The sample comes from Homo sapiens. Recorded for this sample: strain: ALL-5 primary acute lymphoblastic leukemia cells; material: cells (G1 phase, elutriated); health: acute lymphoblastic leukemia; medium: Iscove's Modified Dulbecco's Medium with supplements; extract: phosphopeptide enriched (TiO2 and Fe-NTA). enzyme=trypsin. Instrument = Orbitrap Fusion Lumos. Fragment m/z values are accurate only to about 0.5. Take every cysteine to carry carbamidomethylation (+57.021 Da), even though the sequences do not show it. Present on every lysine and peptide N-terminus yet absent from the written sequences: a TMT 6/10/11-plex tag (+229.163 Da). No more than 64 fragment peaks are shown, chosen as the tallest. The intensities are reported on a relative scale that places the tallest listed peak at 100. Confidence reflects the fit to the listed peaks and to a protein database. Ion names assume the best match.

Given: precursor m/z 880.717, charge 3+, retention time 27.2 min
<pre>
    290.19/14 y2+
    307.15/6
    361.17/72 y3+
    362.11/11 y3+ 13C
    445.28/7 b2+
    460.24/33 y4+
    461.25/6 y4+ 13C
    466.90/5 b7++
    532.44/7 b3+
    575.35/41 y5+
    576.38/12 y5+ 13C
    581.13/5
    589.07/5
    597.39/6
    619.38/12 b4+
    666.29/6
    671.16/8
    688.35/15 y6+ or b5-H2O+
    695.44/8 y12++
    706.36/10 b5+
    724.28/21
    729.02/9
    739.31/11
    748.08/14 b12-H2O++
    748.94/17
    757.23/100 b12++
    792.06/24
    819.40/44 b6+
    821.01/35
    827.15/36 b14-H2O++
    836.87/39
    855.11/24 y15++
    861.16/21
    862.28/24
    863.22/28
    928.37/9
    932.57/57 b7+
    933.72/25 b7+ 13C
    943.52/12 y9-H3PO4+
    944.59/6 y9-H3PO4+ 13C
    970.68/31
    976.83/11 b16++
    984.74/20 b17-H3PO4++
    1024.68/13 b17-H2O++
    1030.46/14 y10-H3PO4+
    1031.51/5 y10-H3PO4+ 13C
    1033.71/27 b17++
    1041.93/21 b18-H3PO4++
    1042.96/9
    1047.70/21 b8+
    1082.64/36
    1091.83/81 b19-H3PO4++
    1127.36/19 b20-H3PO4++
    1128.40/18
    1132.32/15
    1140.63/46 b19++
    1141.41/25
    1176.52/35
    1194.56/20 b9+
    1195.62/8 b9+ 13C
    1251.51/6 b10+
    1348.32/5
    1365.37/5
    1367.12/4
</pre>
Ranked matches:
  SQSSSLLDM[+15.9949]GNM[+15.9949]SAS[+79.9663]DLDVADR (highly likely, 85%)
  SQSSSLLDM[+15.9949]GNM[+15.9949]S[+79.9663]ASDLDVADR (less likely, 10%)
The doubt is over which residue is modified.
Molecular formula: C98[13C]4H172N28[15N]O46PS2; Theoretical neutral mass: 2639.1295 Da; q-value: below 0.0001; Protein match: Exocyst complex component 1 (EXOC1, Q9NV70); Position in protein: 487-508; Species: Homo sapiens; Residues whose order the peaks leave open: S1-Q2, N11-M12, S13-D16, D21-R22